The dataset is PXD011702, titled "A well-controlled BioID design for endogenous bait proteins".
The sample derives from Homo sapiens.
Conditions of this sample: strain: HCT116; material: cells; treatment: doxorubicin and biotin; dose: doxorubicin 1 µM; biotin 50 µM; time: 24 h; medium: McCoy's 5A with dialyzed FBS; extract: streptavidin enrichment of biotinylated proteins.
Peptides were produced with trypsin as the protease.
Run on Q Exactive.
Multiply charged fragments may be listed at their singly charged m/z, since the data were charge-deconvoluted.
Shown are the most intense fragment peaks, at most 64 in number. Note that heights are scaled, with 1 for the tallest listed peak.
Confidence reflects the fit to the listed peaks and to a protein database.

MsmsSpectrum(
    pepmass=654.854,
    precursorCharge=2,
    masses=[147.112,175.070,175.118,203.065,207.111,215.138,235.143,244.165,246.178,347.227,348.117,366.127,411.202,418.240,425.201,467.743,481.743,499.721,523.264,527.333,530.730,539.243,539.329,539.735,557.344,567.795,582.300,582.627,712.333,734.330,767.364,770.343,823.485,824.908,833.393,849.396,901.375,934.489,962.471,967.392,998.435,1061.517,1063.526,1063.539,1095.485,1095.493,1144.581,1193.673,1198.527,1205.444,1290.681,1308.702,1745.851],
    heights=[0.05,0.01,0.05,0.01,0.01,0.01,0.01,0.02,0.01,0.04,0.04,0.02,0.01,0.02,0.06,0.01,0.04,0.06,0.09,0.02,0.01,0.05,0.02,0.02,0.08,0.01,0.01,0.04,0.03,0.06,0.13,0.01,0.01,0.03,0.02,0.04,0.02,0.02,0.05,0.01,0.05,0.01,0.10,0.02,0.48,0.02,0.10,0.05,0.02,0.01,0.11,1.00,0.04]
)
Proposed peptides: {"DSQRPGAHLTVK": "confident"}
PTMs: none | Formula: C55H93N19O18 | Monoisotopic mass: 1307.6946 Da | Intensity explained: 51% | Observed mass: 1307.693 Da | Termini: one end was not made by the enzyme | Stretches of unproven order: Q3-A7
Identified fragments: y(1) 147.112 | a(2) 175.070 | b(2) 203.065 | y(2) 246.178 | y(3) 347.227 | b(8)++ 425.201 | b(9)++ 481.743 | b(10)-H2O++ 523.264 | b(7) 712.333 | b(8) 849.396 | b(9) 962.471 | b(10) 1063.526 | b(11)-H2O 1144.581 | y(11) 1193.673 | prec 1308.702